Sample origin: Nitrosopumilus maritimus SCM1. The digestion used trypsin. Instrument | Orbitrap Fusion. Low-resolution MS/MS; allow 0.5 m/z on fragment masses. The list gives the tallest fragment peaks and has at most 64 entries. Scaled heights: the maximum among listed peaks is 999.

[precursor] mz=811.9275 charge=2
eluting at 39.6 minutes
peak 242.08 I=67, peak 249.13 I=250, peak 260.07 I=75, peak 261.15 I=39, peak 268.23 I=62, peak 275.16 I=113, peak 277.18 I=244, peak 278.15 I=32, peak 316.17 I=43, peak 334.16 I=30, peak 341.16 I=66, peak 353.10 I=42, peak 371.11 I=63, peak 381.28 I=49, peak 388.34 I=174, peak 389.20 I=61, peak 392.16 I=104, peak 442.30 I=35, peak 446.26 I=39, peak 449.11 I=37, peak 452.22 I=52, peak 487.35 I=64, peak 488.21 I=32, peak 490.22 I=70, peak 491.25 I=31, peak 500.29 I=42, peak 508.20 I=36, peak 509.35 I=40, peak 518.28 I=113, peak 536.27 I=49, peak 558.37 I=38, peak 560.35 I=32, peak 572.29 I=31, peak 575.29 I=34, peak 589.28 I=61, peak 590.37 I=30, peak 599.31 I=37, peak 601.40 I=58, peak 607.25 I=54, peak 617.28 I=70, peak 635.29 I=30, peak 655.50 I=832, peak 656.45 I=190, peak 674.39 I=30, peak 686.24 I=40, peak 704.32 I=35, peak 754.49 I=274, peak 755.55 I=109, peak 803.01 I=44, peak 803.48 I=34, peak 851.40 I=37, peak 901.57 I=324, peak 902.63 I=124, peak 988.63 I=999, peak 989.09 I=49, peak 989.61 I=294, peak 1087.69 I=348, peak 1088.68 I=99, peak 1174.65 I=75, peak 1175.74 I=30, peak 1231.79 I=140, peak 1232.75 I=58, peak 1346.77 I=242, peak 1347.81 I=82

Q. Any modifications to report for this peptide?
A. The answer is no.

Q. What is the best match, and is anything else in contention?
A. FEDGSVSFVPAVLGAK
Probability correct: 99%

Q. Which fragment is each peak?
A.
275.16  y3
388.34  y4
487.35  y5
558.37  y6
655.50  y7
754.49  y8
901.57  y9
988.63  y10
1087.69  y11
1174.65  y12
1231.79  y13
1346.77  y14
277.18  b2
392.16  b3
449.11  b4
536.27  b5
635.29  b6
518.28  b5-H2O
617.28  b6-H2O
704.32  b7-H2O
851.40  b8-H2O
249.13  a2
508.20  a5
803.01  parent-H2O²⁺
389.20  y4 isotope
656.45  y7 isotope
755.55  y8 isotope
902.63  y9 isotope
1088.68  y11 isotope
1175.74  y12 isotope
1232.75  y13 isotope
1347.81  y14 isotope

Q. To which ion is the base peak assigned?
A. For m/z 988.63, the assignment is y10: the last 10 residues (SFVPAVLGAK), charge 1+.